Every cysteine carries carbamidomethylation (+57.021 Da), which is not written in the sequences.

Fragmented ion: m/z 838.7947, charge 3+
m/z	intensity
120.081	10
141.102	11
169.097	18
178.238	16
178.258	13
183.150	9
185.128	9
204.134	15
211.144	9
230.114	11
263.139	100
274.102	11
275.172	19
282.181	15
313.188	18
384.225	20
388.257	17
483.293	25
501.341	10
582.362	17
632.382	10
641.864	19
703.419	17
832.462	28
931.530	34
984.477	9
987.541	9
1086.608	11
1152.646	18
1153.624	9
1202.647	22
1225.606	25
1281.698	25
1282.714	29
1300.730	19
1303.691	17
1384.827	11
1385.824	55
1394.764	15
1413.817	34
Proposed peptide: LAQAVVLNMGTLTGDVVEAMLLAGK
How sure: 99%
Modified residues: none | Explained intensity: 37% | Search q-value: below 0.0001 | Residues the ladder does not order: L1-A2, L7-L12, G14-V16, G24-K25
Fragment assignments: 931.530 y9 | 832.462 y8 | 483.293 b5 | 1202.647 y12 | 384.225 b4 | 275.172 y3 | 313.188 b3 | 1303.691 y13 | 703.419 y7 | 388.257 y4 | 582.362 b6 | 204.134 y2 | 274.102 int(TGD) | 501.341 y5 | 632.382 y6 | 185.128 b2

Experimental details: The sample originates from Moorella thermoacetica ATCC 39073. Digestion protease: trypsin. Instrument used: Orbitrap Fusion Lumos. Fragmentation used: HCD.